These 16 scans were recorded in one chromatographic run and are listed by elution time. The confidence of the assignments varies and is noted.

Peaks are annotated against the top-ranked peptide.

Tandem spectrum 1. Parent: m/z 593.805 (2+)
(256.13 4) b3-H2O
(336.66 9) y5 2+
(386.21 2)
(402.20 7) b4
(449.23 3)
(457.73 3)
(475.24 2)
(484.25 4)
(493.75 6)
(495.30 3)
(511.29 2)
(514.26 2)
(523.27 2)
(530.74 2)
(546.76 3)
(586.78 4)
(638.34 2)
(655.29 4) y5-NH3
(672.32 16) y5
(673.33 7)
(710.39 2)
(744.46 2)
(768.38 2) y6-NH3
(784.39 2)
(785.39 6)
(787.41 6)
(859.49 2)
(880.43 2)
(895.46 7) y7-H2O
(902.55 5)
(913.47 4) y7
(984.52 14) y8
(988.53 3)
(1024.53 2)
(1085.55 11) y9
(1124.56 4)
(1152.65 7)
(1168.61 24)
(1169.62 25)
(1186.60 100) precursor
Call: TTAQIHT[-18.0106]NYR (0.85)

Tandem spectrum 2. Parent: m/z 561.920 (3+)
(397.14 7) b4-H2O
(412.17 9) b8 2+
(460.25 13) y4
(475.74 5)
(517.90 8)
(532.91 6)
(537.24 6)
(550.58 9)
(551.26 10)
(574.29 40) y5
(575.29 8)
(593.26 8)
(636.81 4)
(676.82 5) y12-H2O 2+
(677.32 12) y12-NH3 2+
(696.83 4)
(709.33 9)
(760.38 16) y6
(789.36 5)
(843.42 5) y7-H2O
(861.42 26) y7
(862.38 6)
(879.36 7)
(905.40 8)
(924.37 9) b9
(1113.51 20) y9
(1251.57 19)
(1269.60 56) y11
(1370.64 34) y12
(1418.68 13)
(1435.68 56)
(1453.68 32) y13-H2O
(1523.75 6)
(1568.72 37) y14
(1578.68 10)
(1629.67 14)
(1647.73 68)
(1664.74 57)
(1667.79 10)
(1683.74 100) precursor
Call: DN[-17.0265]TTGVDHTWNGVER (0.70)

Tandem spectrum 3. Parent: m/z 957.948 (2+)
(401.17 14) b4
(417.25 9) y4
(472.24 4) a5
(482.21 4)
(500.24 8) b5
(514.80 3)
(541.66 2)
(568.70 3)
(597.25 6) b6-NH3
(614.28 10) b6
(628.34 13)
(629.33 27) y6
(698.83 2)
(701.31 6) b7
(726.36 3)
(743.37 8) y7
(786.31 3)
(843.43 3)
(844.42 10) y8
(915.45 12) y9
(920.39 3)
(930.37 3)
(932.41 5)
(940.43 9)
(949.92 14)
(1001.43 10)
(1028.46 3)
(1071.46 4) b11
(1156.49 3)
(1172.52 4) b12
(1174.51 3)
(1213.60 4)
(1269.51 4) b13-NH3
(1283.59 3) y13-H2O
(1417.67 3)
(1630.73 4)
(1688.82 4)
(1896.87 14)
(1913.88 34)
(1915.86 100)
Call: DGLDVNSNNAATNPN[+0.9840]GVNK (0.65); alternatively DGLDVNSNNAATN[+0.9840]PNGVNK (0.30)
The doubt is over which residue is modified.

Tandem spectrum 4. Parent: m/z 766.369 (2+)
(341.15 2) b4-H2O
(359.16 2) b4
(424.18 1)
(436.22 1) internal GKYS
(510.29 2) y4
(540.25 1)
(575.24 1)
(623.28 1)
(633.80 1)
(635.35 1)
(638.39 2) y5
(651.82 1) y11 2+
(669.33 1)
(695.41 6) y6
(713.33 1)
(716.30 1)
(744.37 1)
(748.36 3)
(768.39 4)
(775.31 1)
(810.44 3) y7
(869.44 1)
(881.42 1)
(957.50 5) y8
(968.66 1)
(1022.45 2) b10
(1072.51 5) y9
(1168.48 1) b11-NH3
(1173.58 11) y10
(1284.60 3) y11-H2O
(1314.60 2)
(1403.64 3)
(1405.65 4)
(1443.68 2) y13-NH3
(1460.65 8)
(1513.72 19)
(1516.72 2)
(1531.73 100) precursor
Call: AGTQ[+0.9840]TDFDGKYSIK (0.98)

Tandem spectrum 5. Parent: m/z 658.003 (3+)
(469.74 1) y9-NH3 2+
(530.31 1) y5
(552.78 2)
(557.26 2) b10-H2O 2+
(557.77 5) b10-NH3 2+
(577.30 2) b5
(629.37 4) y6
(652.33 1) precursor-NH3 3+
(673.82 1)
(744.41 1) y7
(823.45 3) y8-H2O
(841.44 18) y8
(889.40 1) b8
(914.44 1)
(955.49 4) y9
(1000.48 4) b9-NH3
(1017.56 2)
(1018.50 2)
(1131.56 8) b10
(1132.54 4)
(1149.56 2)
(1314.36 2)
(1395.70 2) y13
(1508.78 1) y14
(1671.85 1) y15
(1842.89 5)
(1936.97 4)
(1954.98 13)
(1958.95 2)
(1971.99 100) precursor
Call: KGDYLDT[-18.0106]NKNPDVNLGAR (0.50); alternatively KGDYLD[-18.0106]TNKNPDVNLGAR (0.35)
The doubt is over which residue is modified.

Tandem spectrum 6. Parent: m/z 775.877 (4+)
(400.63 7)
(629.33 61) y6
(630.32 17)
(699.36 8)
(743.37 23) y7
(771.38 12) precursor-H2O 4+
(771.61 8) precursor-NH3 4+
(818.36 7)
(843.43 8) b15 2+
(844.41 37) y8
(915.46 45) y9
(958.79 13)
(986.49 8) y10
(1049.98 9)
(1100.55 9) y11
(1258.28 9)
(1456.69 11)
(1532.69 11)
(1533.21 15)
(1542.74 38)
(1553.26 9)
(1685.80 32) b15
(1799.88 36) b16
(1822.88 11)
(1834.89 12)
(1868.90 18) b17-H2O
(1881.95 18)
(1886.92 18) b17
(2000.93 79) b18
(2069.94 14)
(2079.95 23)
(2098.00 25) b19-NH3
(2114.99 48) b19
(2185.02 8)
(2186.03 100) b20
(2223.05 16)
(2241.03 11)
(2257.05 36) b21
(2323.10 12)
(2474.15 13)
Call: TTAQIHTNYRDGLDVNSNNAATNPN[+0.9840]GVNK (0.70); alternatively TTAQIHTNYRDGLDVNSNNAATNPNGVN[+0.9840]K (0.20)
The doubt is over which residue is modified.

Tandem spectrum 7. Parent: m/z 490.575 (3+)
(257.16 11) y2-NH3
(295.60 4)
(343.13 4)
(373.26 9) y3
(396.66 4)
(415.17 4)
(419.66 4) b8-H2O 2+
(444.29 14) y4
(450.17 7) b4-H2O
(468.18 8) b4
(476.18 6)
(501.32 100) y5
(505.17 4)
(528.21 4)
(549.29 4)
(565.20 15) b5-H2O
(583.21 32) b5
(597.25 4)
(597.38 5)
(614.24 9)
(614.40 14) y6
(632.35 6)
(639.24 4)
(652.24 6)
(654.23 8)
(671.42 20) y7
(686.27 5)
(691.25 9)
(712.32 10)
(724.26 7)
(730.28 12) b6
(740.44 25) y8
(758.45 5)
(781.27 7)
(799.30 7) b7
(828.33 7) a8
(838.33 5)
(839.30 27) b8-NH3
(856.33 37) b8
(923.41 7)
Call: SDHQDFS[-18.0106]GIGAVVR (0.90)

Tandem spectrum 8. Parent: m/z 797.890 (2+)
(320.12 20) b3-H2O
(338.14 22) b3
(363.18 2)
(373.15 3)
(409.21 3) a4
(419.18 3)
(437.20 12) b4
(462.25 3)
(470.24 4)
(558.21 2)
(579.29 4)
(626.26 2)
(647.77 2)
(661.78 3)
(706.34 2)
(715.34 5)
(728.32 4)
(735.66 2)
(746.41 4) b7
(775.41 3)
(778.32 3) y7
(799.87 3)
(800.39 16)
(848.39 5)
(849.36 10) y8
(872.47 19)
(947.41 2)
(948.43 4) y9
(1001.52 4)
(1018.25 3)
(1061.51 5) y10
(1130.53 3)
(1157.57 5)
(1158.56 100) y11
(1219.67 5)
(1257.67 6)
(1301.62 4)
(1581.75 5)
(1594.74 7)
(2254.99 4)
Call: SSYVPLVANDSAEN[+0.9840]K (0.45); alternatively SSYVPLVAN[+0.9840]DSAENK (0.40)
The doubt is over which residue is modified.

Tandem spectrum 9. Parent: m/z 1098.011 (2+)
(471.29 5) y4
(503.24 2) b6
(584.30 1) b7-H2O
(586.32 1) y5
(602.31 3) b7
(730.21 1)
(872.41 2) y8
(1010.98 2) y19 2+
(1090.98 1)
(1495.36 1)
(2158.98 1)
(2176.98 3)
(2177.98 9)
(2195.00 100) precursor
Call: SSGTGIVNTDIDYNN[+0.9840]GDPNIK (0.70); alternatively SSGTGIVNTDIDYN[+0.9840]NGDPNIK (0.15)
The doubt is over which residue is modified.

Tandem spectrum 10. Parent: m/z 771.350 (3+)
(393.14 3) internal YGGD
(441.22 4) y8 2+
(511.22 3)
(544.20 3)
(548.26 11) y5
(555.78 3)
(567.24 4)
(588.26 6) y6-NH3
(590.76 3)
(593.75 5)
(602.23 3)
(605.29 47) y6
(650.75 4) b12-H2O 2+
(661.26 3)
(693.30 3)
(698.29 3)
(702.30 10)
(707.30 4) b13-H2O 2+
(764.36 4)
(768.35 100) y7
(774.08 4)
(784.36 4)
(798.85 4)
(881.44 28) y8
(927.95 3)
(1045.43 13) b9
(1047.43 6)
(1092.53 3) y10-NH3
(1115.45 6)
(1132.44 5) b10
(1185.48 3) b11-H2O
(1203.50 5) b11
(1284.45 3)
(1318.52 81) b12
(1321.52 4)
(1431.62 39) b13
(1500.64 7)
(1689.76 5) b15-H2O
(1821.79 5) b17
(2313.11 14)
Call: LDH[+57.0215]SEGSFDSADLIYGGDTQK (0.30)

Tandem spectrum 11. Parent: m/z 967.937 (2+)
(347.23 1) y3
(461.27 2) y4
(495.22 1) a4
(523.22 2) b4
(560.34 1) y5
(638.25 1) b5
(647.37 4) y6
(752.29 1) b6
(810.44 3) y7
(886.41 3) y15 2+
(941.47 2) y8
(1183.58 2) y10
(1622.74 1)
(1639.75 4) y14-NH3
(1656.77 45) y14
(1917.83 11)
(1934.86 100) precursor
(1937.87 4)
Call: YDPFN[+0.9840]NNQMYSVNSIK (0.75); alternatively YDPFNN[+0.9840]NQMYSVNSIK (0.25)
The doubt is over which residue is modified.

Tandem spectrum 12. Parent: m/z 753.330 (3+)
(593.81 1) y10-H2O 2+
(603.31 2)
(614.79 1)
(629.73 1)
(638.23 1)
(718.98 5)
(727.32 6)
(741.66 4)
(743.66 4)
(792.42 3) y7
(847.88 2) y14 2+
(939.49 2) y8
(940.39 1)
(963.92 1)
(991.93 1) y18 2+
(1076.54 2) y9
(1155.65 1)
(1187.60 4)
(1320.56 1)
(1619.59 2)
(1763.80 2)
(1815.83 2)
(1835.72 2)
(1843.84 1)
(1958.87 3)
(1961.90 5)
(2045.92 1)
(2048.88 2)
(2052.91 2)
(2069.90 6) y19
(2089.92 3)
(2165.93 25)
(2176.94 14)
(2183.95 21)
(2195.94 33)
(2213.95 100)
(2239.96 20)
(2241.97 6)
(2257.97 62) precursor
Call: TSSGSGSGFFDQHFSQPFSVK and an aluminium ion in place of three protons (+23.958 Da), position not fixed by the fragments (0.40)

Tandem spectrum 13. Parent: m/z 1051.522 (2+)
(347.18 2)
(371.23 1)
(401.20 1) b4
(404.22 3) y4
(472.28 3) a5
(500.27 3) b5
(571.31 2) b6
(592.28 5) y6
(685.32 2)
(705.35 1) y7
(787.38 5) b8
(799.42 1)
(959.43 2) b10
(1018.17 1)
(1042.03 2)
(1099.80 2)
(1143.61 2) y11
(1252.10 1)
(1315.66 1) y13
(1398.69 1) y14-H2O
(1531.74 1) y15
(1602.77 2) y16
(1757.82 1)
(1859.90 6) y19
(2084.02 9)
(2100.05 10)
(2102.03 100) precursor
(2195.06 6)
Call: IETGVAN[+0.9840]TGDPVEIIGMGAEK (0.90)

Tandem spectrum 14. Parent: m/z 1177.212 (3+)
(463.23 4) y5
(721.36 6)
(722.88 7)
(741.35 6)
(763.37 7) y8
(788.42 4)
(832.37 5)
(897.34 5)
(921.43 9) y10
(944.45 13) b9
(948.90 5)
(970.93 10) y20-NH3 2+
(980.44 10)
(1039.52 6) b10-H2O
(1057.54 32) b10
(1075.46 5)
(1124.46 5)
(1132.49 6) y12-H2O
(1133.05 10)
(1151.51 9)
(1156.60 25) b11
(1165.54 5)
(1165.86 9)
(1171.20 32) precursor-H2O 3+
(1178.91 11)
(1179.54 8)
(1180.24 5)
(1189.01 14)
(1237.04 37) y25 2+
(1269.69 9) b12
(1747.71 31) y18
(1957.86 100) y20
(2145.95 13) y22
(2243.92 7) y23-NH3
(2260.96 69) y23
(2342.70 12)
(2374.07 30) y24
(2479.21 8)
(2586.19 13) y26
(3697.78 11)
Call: AIGQSNEMLIVIDGMPIN[-17.0265]NGNNTNDGTTAQSSGGR (0.10); alternatively AIGQSNEMLIVIDGMPINN[-17.0265]GNNTNDGTTAQSSGGR (0.10); alternatively AIGQSNEMLIVIDGMPINNGN[-17.0265]NTNDGTTAQSSGGR (0.10); alternatively AIGQSNEMLIVIDGMPINNGNN[-17.0265]TNDGTTAQSSGGR (0.10)
The doubt is over which residue is modified.

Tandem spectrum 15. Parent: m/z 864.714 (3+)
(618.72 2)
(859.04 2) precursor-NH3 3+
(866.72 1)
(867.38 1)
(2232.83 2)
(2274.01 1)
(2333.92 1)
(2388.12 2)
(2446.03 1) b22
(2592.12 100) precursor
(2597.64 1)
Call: GFDYGNNAMDINPEDIESVNVLK with a calcium ion in place of two protons (+37.947 Da); the site is not settled (0.25)

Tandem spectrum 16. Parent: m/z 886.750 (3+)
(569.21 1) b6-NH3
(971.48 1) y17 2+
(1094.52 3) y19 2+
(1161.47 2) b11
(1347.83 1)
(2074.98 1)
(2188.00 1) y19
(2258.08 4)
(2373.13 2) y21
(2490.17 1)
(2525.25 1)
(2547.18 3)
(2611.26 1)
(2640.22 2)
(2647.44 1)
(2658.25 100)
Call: LGDNADMAMIELVDFNELYN[+0.9840]GGKK (0.45); alternatively LGDNADMAMIELVDFN[+0.9840]ELYNGGKK (0.10)
The doubt is over which residue is modified.

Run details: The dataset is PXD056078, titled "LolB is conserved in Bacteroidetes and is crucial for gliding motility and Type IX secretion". Taxonomy: Flavobacterium johnsoniae. Outer membrane fractions of Flavobacterium johnsoniae wild type and lolA1 or lolB1 deletion strains grown in rich CYE medium were compared by label-free proteomics. The aim was to see which outer membrane proteins and lipoproteins, especially gliding and Type IX secretion components, depend on LolA1 and LolB1. Protein cleavage by trypsin. Note that the instrument was timsTOF Pro.